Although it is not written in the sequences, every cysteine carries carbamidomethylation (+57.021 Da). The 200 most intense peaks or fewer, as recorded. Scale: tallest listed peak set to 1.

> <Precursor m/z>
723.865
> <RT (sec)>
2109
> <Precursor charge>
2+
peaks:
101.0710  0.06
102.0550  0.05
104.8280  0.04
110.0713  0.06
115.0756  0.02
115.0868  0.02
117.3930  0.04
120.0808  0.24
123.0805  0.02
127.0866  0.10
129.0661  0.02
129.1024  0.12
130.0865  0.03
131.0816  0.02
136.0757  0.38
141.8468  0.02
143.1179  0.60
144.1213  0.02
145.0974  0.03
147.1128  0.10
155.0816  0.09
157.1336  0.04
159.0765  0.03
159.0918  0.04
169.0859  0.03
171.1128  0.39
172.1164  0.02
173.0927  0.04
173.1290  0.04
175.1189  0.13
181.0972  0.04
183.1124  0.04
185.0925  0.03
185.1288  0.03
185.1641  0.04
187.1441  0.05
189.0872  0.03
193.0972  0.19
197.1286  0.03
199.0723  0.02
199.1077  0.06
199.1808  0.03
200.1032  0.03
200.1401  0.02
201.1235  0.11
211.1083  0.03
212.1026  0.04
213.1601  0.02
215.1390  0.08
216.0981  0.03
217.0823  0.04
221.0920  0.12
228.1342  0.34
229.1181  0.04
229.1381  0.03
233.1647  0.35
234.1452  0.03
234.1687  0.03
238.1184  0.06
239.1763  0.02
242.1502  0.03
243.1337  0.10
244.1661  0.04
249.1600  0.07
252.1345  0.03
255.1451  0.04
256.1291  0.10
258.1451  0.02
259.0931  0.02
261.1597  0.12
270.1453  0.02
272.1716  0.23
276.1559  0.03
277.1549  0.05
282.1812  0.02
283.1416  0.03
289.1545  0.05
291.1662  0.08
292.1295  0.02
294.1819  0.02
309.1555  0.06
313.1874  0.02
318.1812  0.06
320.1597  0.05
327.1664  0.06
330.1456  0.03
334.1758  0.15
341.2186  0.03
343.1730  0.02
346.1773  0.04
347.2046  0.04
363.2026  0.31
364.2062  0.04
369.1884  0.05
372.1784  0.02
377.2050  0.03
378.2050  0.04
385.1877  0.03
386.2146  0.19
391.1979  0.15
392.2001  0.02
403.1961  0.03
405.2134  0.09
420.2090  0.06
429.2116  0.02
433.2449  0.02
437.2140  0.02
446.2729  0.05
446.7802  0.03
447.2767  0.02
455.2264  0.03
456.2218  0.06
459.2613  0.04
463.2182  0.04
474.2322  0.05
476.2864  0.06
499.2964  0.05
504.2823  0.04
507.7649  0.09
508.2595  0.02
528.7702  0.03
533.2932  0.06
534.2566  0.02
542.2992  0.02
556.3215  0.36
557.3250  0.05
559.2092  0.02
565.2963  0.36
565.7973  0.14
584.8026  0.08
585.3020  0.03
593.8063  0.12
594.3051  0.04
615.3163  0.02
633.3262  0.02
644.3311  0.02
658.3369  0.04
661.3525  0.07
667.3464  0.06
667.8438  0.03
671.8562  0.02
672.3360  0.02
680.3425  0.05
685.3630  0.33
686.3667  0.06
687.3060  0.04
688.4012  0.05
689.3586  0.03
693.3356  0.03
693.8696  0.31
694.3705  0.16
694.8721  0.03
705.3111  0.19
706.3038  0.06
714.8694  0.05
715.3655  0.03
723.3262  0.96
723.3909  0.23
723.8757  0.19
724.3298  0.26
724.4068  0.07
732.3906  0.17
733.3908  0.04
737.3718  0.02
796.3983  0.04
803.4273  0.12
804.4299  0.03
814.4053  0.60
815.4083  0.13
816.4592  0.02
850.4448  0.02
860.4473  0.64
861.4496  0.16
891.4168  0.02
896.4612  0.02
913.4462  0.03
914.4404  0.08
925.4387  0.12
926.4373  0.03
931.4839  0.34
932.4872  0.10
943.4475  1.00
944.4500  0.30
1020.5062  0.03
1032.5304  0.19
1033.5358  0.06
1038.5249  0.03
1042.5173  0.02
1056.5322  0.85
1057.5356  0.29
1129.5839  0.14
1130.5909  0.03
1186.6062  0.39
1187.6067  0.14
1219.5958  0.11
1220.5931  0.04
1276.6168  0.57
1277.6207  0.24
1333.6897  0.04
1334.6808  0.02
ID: AVGYLEEEGINPR
Probability: 99%
Could also be: none
Modifications: none | Formula: C63H99N17O22 | Theoretical neutral mass: 1445.7151 Da | Backbone bonds with an ion: 11 of 12 | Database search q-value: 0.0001 | Neutral mass: 1445.715 Da
Peaks accounted for:
102.0550  E immonium
136.0757  Y immonium
143.1179  a2
144.1213  a2 isotope
171.1128  b2
172.1164  b2 isotope
175.1189  y1
193.0972  internal GY-CO
200.1401  a3
212.1026  internal NP
215.1390  internal LE-CO
221.0920  internal GY
228.1342  b3
229.1381  b3 isotope
243.1337  internal LE
249.1600  internal YL-CO
255.1451  y2-NH3
259.0931  internal EE
272.1716  y2
277.1549  internal YL
320.1597  internal VGY
334.1758  y6-H2O^2+
363.2026  a4
364.2062  a4 isotope
369.1884  y3-NH3
372.1784  internal LEE
386.2146  y3
391.1979  b4
392.2001  b4 isotope
433.2449  internal VGYL
463.2182  y8-H2O^2+
476.2864  a5
499.2964  y4
504.2823  b5
528.7702  y9^2+
556.3215  y5
557.3250  y5 isotope
615.3163  b6-H2O
633.3262  b6
667.3464  y6-H2O
685.3630  y6
686.3667  y6 isotope
796.3983  y7-H2O
814.4053  y7
815.4083  y7 isotope
891.4168  b8
925.4387  y8-H2O
926.4373  y8-H2O isotope
943.4475  y8
944.4500  y8 isotope
1038.5249  y9-H2O
1056.5322  y9
1057.5356  y9 isotope
1219.5958  y10
1220.5931  y10 isotope
1276.6168  y11
1277.6207  y11 isotope
Apparently also in the isolation window: IFGPTAGAAQLEGSK (2+), giving y1 147.1128, y2 234.1452, b2 261.1597, y3 291.1662, b3 318.1812, y4 420.2090, y5 533.2932, y6 661.3525, y7 732.3906, y8 803.4273, y9 860.4473, y10 931.4839, y11 1032.5304, y12 1129.5839, y13 1186.6062

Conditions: The proteins had been digested by trypsin. Instrument: Orbitrap Exploris 480, HCD.